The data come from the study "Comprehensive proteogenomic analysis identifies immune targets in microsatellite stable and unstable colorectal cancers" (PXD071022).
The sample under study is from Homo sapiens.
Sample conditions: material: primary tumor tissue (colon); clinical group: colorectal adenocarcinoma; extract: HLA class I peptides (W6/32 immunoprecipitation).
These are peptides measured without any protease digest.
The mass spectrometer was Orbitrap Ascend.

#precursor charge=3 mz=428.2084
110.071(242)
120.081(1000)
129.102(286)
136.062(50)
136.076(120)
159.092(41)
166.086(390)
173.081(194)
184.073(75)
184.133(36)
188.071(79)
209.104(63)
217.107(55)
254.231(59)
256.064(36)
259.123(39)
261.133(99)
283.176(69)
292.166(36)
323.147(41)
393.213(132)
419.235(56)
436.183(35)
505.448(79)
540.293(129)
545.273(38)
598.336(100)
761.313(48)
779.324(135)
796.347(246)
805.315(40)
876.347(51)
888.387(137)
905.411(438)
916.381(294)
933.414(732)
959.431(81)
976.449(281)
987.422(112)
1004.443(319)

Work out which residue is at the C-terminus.
That is phenylalanine (F).

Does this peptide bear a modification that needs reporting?
No modification to report.

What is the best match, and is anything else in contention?
KYMQMNHALF
Assignment confidence: 99%

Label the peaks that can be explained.
110.071: H immonium, 120.081: F immonium, 136.076: Y immonium, 166.086: y1, 209.104: internal HA, 292.166: b2, 323.147: internal NHA, 779.324: b6-17, 796.347: b6, 905.411: a7, 916.381: b7-17, 933.414: b7, 976.449: a8, 987.422: b8-17, 1004.443: b8

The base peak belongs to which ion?
It is F immonium at m/z 120.081: the immonium ion of phenylalanine.

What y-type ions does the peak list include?
y1.

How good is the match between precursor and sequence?
Error in ppm: +2.8 (calculated m/z 428.2072).